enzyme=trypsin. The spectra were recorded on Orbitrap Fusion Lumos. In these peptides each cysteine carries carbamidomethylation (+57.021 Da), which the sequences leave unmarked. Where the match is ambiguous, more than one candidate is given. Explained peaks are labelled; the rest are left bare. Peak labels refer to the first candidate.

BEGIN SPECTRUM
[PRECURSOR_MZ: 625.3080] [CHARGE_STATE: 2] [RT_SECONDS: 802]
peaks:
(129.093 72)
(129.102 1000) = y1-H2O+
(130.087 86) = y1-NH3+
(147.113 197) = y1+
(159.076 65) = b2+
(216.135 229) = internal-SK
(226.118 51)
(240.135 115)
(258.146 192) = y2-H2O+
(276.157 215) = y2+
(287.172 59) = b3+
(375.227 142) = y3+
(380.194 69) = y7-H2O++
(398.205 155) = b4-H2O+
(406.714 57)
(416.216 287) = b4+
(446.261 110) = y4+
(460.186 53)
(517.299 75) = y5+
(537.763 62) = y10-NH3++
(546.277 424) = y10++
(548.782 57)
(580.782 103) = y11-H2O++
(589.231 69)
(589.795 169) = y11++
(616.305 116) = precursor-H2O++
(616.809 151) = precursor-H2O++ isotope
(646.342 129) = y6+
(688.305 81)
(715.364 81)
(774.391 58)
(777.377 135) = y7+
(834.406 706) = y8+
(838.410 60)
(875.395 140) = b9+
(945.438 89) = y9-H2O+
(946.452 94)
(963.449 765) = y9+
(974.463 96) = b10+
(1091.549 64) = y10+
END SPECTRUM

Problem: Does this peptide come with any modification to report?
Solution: No.

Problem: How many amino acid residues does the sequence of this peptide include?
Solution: It has 12 residues.

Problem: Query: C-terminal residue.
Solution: K (lysine).

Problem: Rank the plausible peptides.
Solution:
- ASKEGMEAAVEK | confident

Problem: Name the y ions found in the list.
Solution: y1, y2, y3, y4, y5, y6, y7, y8, y9, y10 and y11.